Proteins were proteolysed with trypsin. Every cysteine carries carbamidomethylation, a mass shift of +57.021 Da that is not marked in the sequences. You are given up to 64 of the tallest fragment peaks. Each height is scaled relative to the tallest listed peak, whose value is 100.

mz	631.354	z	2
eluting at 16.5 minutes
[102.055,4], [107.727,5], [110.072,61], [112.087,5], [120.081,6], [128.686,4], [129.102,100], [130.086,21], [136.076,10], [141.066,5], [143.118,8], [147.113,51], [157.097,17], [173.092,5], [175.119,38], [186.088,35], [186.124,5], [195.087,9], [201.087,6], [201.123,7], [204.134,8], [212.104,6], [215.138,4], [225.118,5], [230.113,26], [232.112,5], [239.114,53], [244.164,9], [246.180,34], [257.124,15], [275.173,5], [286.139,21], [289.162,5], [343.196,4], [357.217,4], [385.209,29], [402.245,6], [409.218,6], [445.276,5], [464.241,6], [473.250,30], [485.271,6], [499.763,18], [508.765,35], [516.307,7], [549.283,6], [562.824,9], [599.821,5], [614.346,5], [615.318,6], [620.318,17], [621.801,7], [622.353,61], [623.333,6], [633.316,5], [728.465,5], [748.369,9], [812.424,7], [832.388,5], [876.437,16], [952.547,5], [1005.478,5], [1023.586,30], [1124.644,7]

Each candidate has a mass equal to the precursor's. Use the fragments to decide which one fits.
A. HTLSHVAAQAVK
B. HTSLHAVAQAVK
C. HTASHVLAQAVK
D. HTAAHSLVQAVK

Chosen: C (HTASHVLAQAVK). Matched b and y ions by option: 11 for A, 11 for B, 14 for C and 11 for D.

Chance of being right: 99%
What each peak is:
110.072,immonium H
129.102,y1-H2O
130.086,y1-NH3
147.113,y1
173.092,int. TA
239.114,b2
246.180,y2
409.218,b8²⁺
445.276,y4
464.241,b9-H2O²⁺
473.250,b9²⁺
499.763,b10-H2O²⁺
508.765,b10²⁺
516.307,y5
562.824,y11²⁺
622.353,p-H2O²⁺
633.316,b6
728.465,y7
952.547,y9
1023.586,y10
1124.644,y11